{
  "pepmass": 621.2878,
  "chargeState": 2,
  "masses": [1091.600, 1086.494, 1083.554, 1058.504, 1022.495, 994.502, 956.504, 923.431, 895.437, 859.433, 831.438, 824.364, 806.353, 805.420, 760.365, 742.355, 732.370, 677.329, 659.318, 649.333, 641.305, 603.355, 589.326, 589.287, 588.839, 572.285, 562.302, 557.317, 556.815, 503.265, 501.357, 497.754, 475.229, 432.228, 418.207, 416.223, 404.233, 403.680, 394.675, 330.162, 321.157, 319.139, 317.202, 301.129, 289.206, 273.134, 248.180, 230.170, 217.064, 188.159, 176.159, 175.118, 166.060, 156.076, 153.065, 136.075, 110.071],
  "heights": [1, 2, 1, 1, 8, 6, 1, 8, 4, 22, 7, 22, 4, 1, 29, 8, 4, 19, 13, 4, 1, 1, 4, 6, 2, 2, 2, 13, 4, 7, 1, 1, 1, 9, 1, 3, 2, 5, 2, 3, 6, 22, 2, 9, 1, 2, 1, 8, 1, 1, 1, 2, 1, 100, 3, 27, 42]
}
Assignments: 156.076 -> y_1 +H; 319.139 -> y_2 +Y; 418.207 -> y_3 +V; 317.202 -> b_1 +(+229.16)-S; 432.228 -> b_2 +D; 503.265 -> b_3 +A; 677.329 -> b_5 +SS; 824.364 -> b_6 +M(+15.99); 923.431 -> b_7 +V; 1086.494 -> b_8 +Y; 301.129 -> y_2-H2O; 572.285 -> b_4-H2O; 659.318 -> b_5-H2O; 760.365 -> b_6-CH4SO; 806.353 -> b_6-H2O; 859.433 -> b_7-CH4SO; 1022.495 -> b_8-CH4SO; 289.206 -> a_1; 404.233 -> a_2; 649.333 -> a_5; 895.437 -> a_7; 1058.504 -> a_8; 589.287 -> parent-CH4SO++; 110.071 -> Imm-H; 136.075 -> Imm-Y; 230.170 -> cleaved tag
Likeliest peptide: (+229.16)-SDASSM(+15.99)VYH
Posterior probability: 99%
Modifications: a TMT 6/10/11-plex tag on the N-terminus and oxidation on M6 | Calculated mass: 1240.5597 Da | Matched intensity: 80% | Bonds covered: 7 of 8 | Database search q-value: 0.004 | Species: Nematostella vectensis | Measured neutral mass: 1240.561 Da | Peptide ends: one end was not made by the enzyme

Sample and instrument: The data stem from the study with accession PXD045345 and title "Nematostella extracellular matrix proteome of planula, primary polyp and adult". This one is from Nematostella vectensis. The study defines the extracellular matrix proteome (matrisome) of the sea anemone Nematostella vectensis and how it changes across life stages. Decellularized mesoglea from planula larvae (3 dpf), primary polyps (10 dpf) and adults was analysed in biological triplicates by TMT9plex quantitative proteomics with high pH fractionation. Enzyme used for proteolysis: trypsin. Instrument | Q Exactive.